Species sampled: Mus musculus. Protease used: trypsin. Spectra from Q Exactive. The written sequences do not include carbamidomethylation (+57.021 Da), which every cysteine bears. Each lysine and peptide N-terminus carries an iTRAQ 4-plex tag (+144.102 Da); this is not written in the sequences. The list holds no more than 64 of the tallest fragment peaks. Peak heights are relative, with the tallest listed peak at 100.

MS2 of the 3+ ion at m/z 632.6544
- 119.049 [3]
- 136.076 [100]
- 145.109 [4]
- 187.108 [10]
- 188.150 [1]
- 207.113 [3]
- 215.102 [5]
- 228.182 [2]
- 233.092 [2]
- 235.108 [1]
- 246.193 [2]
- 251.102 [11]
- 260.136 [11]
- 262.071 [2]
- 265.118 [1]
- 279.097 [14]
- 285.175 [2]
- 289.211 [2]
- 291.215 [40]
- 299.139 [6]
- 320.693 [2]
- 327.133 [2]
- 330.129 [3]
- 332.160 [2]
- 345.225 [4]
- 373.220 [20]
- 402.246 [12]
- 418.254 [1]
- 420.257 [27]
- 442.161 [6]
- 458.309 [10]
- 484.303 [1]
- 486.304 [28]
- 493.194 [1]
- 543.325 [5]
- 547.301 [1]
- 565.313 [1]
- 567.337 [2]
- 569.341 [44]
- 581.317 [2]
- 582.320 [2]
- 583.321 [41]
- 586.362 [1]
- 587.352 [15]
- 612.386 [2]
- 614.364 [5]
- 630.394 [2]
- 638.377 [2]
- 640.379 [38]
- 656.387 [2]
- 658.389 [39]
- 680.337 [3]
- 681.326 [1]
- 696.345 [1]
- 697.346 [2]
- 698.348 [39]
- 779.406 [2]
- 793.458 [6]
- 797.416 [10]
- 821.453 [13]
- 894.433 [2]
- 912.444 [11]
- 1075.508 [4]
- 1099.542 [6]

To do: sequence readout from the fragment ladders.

Precursor neutral mass is 1894.941 Da (m/z 632.6544, charge state 3+).

y ladder as read from the C-terminus, with water plus a proton (19.018) as the base:
y1 291.215: +272.197 = K(+144.10)
y2 420.257: +129.042 = E
y3 583.321: +163.064 = Y
y4 698.348: +115.027 = D
y5 797.416: +99.068 = V
y6 912.444: +115.028 = D
y7 1075.508: +163.064 = Y
Delta (MH+ - last y): 820.44 = a stretch of undetermined residues

b series, N-terminal end first, starting from the mass of a proton (1.007):
b1 260.136: +259.129 = D with the terminal +144.10
b2 373.220: +113.084 = L/I
b3 486.304: +113.084 = L/I
b4 587.352: +101.048 = T
b5 658.389: +71.037 = A
b6 821.453: +163.064 = Y
b8 1099.542: +278.089 = tentatively D + Y, or F + M, or M + M(+15.99), order unknown

The peptide comes out as DLLTAYYDVDYEK, calculated mass 1894.944 Da. These steps cannot tell L from I.

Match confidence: very strong
What each peak is: y1 at 291.215, y2 at 420.257, y3 at 583.321, y4 at 698.348, y5 at 797.416, y6 at 912.444, y7 at 1075.508, b1 at 260.136, b2 at 373.220, b3 at 486.304, b4 at 587.352, b5 at 658.389, b6 at 821.453, b8 at 1099.542, y2-H2O at 402.246, y3-H2O at 565.313, y4-H2O at 680.337, y4-NH3 at 681.326, y5-H2O at 779.406, y6-H2O at 894.433, b4-H2O at 569.341, b5-H2O at 640.379, a2 at 345.225, a3 at 458.309, a5 at 630.394, a6 at 793.458, internal DV-CO at 187.108, internal AY-CO at 207.113, internal DV at 215.102, internal AY at 235.108, internal YD-CO at 251.102, internal YD at 279.097, internal YY-CO at 299.139, internal YY at 327.133, internal DVD at 330.129, internal YYD at 442.161, internal YDVD at 493.194, immonium Y at 136.076, cleaved tag at 145.109